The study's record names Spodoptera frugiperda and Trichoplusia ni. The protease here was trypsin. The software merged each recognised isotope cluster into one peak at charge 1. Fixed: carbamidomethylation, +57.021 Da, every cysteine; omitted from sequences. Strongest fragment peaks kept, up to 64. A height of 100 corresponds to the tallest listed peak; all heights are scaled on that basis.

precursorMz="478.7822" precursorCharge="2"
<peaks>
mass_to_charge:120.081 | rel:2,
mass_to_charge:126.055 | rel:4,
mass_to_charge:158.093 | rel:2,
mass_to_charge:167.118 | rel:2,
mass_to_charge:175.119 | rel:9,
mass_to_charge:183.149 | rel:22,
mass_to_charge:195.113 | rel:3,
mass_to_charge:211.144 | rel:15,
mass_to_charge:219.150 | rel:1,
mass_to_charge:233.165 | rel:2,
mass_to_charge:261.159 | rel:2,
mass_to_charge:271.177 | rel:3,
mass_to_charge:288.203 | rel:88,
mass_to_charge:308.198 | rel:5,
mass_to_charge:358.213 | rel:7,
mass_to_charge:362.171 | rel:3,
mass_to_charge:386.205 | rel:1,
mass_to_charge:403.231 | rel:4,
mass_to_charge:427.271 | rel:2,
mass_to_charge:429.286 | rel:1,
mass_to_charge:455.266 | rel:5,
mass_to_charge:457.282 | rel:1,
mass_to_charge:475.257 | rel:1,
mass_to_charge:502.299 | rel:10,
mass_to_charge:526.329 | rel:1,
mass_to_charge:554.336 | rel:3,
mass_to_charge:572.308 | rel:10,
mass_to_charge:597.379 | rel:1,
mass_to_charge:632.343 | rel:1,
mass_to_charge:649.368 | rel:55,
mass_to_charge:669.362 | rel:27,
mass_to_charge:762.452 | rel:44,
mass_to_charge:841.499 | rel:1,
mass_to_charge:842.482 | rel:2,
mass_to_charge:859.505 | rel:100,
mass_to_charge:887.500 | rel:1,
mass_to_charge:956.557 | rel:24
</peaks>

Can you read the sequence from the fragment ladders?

Precursor (2+) at m/z 478.7822: neutral mass 955.550 Da.

y ions in order from the C-terminus, measured from water plus a proton (19.018):
y1 175.119: +156.101 = R
y2 288.203: +113.084 = L/I
y3 403.231: +115.028 = D
y4 502.299: +99.068 = V
y5 649.368: +147.069 = F
y6 762.452: +113.084 = L/I
y7 859.505: +97.053 = P
Spacing between the final y ion and MH+: 97.05 = P

b ladder, starting at 1.007 for a proton, read from the N-terminus:
b2 195.113: +194.106 = possibly P + P
b3 308.198: +113.085 = L/I
b4 455.266: +147.068 = F
b5 554.336: +99.070 = V
b6 669.362: +115.026 = D
Final b -> MH+ less water: 269.18 = a gap that fits L/I + R (order open)

The sequence assigned to this spectrum is PPLFVDLR, and its computed mass is 955.549 Da. The mass differences alone cannot distinguish L from I.

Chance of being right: 0.99
Explained peaks: 859.505 [y7], 288.203 [y2], 649.368 [y5], 762.452 [y6], 669.362 [b6], 956.557 [parent], 183.149 [int(PL-CO)], 211.144 [int(PL)], 502.299 [y4], 572.308 [int(PLFVD)], 175.119 [y1], 358.213 [int(PLF)], 455.266 [b4], 308.198 [b3], 403.231 [y3], 195.113 [b2], 271.177 [y2-NH3], 554.336 [b5], 362.171 [int(FVD)], 167.118 [a2], 842.482 [y7-NH3], 261.159 [int(LF)], 158.093 [y1-NH3], 233.165 [int(LF-CO)], 427.271 [a4], 120.081 [imm F], 386.205 [y3-NH3], 457.282 [int(PLFV)], 632.343 [y5-NH3], 475.257 [int(LFVD)], 841.499 [y7-H2O]